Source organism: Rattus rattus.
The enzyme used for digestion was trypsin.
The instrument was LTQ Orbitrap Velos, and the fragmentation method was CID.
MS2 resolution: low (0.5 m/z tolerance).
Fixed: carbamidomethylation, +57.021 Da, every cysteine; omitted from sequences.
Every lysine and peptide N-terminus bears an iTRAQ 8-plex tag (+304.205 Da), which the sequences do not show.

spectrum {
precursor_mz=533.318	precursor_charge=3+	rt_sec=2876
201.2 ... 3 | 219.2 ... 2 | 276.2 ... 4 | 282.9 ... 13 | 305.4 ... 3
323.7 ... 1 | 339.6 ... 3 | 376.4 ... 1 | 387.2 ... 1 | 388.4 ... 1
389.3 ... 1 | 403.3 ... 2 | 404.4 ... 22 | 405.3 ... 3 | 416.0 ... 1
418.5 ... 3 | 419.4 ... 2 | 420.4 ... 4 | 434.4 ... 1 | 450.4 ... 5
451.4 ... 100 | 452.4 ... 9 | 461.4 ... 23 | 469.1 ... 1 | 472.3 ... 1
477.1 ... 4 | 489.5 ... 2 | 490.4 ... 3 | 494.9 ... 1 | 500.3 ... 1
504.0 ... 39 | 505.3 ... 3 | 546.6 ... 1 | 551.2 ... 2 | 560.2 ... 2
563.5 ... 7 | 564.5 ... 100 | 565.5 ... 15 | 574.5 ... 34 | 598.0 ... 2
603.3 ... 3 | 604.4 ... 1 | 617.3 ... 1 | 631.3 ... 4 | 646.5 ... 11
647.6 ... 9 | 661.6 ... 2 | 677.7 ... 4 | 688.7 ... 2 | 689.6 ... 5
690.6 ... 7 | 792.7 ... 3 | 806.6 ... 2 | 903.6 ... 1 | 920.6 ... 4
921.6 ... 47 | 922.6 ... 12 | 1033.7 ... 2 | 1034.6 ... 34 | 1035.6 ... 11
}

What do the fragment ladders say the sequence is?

A precursor at m/z 533.318 with charge 3+ means a neutral mass of 1596.932 Da.

y ladder from the C-terminus, baseline water + proton = 19.018:
y1 451.4: +432.4 = K(+304.21)
y2 564.5: +113.1 = L/I
y3 677.7: +113.2 = L/I
y4 792.7: +115.0 = D
Final y -> MH+: 805.2 = an unread stretch

b ladder, read from the N-terminal end, beginning with a proton (1.007):
b1 404.4: +403.4 = V with the terminal +304.21
b3 646.5: +242.1 = a gap that could be E + L/I, or N + Q
b5 921.6: +275.1 = a gap that could be C(+57.02) + D, or F + Q, or M(+15.99) + Q
b6 1034.6: +113.0 = L/I
MH+ - H2O - last b ion: 545.3 = a gap that could be K(+304.21) + L/I

The complement of y 792.7 lies 159.7 from b 646.5: C(+57.02)

Putting the steps together: V<242.1>CDLLK. This is not a full sequence. Any L could be I.

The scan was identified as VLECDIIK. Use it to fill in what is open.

LE weighs 242.127, for the gap of 242.1.
The peptide's calculated mass is 1596.937 Da.

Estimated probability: 99%
Explained peaks: 451.4 [y(1)], 564.5 [y(2)], 282.9 [y(2)(2+)], 677.7 [y(3)], 792.7 [y(4)], 477.1 [y(5)(2+)], 404.4 [b(1)], 646.5 [b(3)], 921.6 [b(5)], 461.4 [b(5)(2+)], 1034.6 [b(6)], 574.5 [b(7)(2+)], 489.5 [a(2)], 405.3 [b(1) iso1], 452.4 [y(1) iso1], 565.5 [y(2) iso1], 922.6 [b(5) iso1], 1035.6 [b(6) iso1]